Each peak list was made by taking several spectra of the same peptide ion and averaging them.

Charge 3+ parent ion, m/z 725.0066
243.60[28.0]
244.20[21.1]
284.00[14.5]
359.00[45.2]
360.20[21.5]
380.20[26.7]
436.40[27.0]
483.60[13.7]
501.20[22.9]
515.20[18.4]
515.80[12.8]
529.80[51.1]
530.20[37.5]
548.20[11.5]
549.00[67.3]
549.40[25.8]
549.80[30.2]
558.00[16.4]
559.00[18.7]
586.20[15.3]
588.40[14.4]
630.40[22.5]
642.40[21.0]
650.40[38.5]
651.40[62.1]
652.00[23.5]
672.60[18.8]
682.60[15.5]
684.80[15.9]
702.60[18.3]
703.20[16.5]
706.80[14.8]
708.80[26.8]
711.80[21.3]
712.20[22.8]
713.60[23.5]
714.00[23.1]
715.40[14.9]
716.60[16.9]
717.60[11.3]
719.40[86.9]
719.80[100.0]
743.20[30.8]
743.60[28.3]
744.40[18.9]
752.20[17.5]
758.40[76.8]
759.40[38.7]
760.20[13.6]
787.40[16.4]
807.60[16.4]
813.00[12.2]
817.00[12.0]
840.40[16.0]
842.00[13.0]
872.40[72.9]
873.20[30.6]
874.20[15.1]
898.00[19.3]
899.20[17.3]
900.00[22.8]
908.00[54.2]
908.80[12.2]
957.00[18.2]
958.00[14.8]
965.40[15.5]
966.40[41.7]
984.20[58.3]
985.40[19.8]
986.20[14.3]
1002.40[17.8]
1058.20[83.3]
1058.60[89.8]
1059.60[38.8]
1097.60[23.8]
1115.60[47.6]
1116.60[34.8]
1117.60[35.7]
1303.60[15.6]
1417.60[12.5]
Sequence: C[Carbamidomethyl]VGIAEIDGSIWNPNGMDPK, 99%
What each peak is: 244.20 is y2, 359.00 is y3, 501.20 is b5, 529.80 is y9(2+), 549.40 is b11-18(2+), 586.20 is y10(2+), 630.40 is b6, 642.40 is b12-18(2+), 651.40 is b12(2+), 708.80 is b13(2+), 719.40 is precursor-18(3+), 743.20 is b7, 758.40 is y7, 759.40 is y7 13C, 840.40 is b8-18, 872.40 is y8, 908.00 is b17(2+), 965.40 is b18(2+), 1002.40 is b10, 1058.60 is y9, 1059.60 is y9 13C, 1097.60 is b11-18, 1115.60 is b11, 1116.60 is b11 13C

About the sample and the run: Sample organism: Danio rerio. Fragmentation | CID. Fragment masses are of low resolution, good to about 0.5 m/z.